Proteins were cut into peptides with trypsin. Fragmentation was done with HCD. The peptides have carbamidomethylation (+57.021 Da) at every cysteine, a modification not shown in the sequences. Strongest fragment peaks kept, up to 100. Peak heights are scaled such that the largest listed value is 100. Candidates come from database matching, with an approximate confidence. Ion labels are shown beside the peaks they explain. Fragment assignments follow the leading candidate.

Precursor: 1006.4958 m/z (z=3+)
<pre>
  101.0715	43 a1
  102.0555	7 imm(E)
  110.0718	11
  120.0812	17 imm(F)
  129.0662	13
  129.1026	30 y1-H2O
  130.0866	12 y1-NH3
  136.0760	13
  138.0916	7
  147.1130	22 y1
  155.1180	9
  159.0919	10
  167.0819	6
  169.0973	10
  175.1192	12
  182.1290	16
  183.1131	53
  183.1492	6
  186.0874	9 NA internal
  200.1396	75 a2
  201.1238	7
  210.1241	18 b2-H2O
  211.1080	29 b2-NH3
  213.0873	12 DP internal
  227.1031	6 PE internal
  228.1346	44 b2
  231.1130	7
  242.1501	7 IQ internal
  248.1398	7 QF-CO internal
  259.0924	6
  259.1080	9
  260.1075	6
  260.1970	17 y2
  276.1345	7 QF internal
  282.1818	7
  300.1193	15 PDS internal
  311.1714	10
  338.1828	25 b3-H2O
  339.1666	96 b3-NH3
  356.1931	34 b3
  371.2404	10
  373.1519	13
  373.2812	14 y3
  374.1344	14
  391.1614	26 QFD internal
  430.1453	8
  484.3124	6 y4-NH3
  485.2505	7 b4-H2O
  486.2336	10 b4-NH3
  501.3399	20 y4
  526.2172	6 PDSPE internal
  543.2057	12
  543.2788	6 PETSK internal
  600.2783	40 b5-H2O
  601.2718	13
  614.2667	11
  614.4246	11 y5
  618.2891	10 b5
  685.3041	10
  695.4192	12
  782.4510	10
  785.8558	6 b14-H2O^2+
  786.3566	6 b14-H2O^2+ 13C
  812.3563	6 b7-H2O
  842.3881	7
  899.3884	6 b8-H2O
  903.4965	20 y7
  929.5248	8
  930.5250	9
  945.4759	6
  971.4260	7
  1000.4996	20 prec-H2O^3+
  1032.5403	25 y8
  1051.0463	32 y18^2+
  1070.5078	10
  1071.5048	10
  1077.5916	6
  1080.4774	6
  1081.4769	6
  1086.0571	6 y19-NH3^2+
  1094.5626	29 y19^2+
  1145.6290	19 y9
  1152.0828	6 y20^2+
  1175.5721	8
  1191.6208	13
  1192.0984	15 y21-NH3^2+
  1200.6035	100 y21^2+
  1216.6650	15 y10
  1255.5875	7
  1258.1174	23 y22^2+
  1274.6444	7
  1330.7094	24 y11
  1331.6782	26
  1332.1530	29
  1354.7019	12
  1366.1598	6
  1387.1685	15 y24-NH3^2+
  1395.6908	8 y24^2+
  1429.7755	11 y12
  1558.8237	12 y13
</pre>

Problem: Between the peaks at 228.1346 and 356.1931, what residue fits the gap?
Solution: Observed difference: 128.0585. Matching residue: glutamine (Q). Residue mass: 128.0586.

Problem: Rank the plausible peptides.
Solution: QVQFDPDSPETSKEVNALECEIQLLK, probability 0.99

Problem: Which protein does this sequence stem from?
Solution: Mitogen-activated protein kinase kinase kinase 2 (MAP3K2, Q9Y2U5), residues 386 to 411.